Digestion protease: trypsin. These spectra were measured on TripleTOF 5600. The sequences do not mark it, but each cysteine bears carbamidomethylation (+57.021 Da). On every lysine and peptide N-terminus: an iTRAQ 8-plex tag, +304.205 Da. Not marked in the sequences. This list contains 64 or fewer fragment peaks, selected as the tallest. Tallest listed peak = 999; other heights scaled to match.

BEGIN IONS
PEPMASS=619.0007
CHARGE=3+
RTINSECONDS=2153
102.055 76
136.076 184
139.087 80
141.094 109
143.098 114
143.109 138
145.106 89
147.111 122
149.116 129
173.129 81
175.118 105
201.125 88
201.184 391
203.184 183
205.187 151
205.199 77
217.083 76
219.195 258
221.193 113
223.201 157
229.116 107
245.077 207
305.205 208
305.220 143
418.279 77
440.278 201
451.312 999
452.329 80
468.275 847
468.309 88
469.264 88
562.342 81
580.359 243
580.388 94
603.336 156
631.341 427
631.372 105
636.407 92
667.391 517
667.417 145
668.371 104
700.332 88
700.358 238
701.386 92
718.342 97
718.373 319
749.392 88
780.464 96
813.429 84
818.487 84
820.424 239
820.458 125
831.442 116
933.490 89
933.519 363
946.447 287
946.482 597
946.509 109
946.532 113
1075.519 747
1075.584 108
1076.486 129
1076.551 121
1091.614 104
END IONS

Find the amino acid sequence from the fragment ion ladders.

The precursor has m/z 619.0007 and charge 3+, which gives a neutral mass of 1853.980 Da.

y series (read from the C-terminus; start 19.018, water plus a proton):
y1 451.312: +432.294 = K(+304.21)
y2 580.359: +129.047 = E
y3 667.391: +87.032 = S
y4 780.464: +113.073 = L/I
The gap from the last y ion to the whole peptide (MH+) is 1074.52, which corresponds to a gap, left open

In the b series, reading runs from the N-terminus and begins at a proton (1.007):
b1 468.275: +467.268 = Y with the terminal +304.21
b2 631.341: +163.066 = Y
b3 718.373: +87.032 = S
b4 831.442: +113.069 = L/I
b5 946.482: +115.040 = D
b6 1075.519: +129.037 = E

Spectrum assigned to YYSLDELSEK (calc. 1853.987 Da). The steps do not tell L from I, so the letters chosen there are not shown by the ladders.

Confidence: 0.99
Peak annotations: immonium E (102.055), immonium Y (136.076), internal SE (217.083), internal LD (229.116), internal DE (245.077), a_1 (440.278), y_1 (451.312), b_1 (468.275), y_2-H2O (562.342), y_2 (580.359), a_2 (603.336), b_2 (631.341), y_3 (667.391), b_3-H2O (700.358), b_3 (718.373), y_4 (780.464), b_4-H2O (813.429), b_4 (831.442), b_5 (946.482), b_6 (1075.519)